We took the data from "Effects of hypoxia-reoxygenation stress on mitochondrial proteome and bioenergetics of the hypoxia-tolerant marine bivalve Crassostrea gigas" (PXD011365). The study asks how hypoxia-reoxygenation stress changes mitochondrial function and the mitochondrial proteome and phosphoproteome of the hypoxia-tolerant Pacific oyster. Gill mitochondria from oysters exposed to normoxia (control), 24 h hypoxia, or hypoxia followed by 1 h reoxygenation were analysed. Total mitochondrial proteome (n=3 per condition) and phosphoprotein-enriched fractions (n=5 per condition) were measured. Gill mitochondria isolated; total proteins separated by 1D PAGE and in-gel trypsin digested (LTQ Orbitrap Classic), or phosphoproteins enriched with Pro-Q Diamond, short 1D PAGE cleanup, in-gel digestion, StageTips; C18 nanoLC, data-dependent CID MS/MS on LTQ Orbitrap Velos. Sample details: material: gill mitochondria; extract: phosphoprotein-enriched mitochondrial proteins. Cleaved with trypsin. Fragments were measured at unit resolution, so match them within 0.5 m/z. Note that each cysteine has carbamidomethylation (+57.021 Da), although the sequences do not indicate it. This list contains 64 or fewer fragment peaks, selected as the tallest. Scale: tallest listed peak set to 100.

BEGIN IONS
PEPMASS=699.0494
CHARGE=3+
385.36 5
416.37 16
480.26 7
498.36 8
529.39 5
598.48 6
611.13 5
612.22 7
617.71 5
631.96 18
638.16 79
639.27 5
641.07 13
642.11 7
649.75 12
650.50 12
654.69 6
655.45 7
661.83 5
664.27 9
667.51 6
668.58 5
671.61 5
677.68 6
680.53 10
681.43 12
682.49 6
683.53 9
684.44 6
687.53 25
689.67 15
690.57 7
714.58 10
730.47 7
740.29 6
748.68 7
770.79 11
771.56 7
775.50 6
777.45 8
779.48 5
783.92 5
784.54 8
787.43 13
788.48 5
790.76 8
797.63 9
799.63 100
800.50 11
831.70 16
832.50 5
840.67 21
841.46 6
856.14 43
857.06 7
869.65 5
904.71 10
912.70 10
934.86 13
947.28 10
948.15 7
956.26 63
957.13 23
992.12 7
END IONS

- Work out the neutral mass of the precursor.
  Computed: 2094.126 Da. Method: (m/z − 1.00728) × 3.

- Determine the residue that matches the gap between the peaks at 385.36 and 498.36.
  The gap comes to 113.00. The residue that fits is leucine or isoleucine (L/I), residue mass 113.08.

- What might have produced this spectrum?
  IASLIGLEGGHM[Oxidation]IGNSLGALR (near certain, 99%)

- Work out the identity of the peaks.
  y4 = 416.37, y5 = 529.39, y7 = 730.47, y8 = 787.43, y13^2 = 649.75, y14^2 = 714.58, y15^2 = 770.79, y16^2 = 799.63, y17^2 = 856.14, y18^2 = 912.70, y19^2 = 956.26, y19^3 = 638.16, b4 = 385.36, b5 = 498.36, b8 = 797.63, b14^2 = 683.53, b16^2 = 783.92, b17^2 = 840.67, b19^2 = 904.71, b8-H2O = 779.48, y8 iso1 = 788.48

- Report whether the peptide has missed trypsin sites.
  Missed sites: 0.